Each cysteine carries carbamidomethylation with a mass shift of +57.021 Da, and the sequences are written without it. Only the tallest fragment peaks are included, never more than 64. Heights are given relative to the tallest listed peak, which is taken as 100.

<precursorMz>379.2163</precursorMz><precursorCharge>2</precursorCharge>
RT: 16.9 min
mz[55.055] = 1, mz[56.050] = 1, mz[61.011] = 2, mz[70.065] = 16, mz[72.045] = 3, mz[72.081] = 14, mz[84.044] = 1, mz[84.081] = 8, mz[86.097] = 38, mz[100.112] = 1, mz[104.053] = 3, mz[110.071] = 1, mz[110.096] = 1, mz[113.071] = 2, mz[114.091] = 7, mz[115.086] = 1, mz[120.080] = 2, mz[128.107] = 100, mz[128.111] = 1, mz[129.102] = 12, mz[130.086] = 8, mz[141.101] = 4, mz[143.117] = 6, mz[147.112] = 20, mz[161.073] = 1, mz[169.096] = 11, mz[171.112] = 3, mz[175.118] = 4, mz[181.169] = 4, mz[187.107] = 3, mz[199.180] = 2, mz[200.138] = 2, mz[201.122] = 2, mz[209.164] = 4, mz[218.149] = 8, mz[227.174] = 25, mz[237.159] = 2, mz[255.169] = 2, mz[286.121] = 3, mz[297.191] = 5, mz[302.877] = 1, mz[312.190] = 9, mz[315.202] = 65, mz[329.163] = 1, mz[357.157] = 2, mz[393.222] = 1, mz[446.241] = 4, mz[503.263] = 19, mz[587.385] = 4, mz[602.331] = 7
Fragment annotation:
ion	m/z
imm P	70.065
imm V	72.081
imm K-NH3	84.081
imm L/I	86.097
imm M	104.053
a1	128.107
y1-H2O	129.102
y1-NH3	130.086
internal PA-CO	141.101
y1	147.112
internal PA	169.096
y2-H2O	200.138
y2-NH3	201.122
y2	218.149
a2	227.174
b2-H2O	237.159
b2	255.169
internal GMP	286.121
y3-H2O	297.191
b3	312.190
y3	315.202
internal GMPA	357.157
y4	446.241
y5	503.263
y6	602.331
Proposed sequence: (ac)-LVGMPAK
Confidence in the match: strong, 90%
Precursor error: -3.1 ppm
Backbone bonds with an ion: 6 of 6
Protein match: Stress-70 protein, mitochondrial (Hspa9, P38647)
Organism: Mus musculus
Order not shown by the fragments: none

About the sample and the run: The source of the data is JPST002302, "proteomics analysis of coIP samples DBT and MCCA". Derived from Mus musculus. Recorded for this sample: genotype: wild type; treatment: anti-DBT antibody pull-down. Digestion of the proteins employed trypsin. Which instrument and fragmentation? Q Exactive and HCD.